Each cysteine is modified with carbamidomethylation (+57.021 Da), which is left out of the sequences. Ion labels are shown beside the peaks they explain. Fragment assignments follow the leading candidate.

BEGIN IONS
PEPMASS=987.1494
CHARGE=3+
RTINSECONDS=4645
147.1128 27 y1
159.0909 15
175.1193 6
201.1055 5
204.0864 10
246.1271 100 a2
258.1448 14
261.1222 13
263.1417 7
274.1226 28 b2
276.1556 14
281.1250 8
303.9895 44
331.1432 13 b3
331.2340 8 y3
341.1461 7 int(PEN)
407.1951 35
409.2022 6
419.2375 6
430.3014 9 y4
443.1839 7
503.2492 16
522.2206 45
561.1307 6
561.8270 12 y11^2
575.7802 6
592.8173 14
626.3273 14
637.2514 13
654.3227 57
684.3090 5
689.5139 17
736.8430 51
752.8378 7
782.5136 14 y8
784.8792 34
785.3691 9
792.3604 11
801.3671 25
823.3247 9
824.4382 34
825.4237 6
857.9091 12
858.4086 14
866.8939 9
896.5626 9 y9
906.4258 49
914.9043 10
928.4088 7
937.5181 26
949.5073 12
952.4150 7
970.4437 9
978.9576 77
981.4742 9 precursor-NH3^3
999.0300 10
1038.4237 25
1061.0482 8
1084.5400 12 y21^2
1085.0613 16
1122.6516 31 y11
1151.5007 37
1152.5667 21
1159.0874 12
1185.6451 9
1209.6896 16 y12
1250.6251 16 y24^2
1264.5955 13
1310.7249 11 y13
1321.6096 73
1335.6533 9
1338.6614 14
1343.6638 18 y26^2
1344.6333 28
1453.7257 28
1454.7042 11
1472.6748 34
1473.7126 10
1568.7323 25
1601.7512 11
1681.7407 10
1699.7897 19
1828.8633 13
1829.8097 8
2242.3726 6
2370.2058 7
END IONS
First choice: CIGEGQFGDVHQGTYTSPENPALAVAIK [high, 90%]
Modified residues: only the fixed ones | Precursor error: +2.8 ppm | Intensity explained: 21% | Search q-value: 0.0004

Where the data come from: organism=Bos taurus. The proteins underwent trypsin digestion. These are HCD spectra acquired on Q Exactive.